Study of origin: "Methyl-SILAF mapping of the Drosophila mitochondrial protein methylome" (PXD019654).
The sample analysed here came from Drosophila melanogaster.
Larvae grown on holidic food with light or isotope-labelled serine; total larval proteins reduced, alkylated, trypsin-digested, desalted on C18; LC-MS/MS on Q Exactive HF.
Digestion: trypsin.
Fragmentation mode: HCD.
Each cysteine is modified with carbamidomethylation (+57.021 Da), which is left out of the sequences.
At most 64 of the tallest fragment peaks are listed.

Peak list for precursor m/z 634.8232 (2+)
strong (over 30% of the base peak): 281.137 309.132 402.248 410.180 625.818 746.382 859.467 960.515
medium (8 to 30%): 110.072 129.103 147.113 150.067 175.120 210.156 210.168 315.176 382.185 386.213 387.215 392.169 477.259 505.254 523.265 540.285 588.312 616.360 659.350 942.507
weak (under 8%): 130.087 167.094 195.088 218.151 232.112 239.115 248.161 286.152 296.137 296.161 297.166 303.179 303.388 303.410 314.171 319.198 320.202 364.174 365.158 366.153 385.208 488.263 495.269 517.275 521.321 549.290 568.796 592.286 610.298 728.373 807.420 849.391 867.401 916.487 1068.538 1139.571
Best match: GGGHTISAADVQR
Certainty: 0.99
Chemical formula: C51H85N19O19 | Calculated mass: 1267.6269 Da | Cleavages seen: 10 of 12 | Protein match: D.melanogaster coding region cloned by GAL4 enhancer trap line (Chchd3, Q24269) | Position in protein: 93-105 | Taxon: Drosophila melanogaster | Order taken from the database: none
Labelled peaks: 110.072 = imm H, 167.094 = int(GH-CO), 175.120 = y1, 195.088 = int(GH), 239.115 = int(HT), 281.137 = a4, 286.152 = y2-NH3, 296.137 = int(GHT), 303.179 = y2, 309.132 = b4, 382.185 = a5, 392.169 = b5-H2O, 402.248 = y3, 410.180 = b5, 495.269 = a6, 505.254 = b6-H2O, 517.275 = y4, 523.265 = b6, 540.285 = y10-H2O++, 549.290 = y10++, 568.796 = y11-H2O++, 588.312 = y5, 592.286 = b7-H2O, 610.298 = b7, 625.818 = parent-H2O++, 659.350 = y6, 728.373 = y7-H2O, 746.382 = y7, 849.391 = b10-H2O, 859.467 = y8, 867.401 = b10, 942.507 = y9-H2O, 960.515 = y9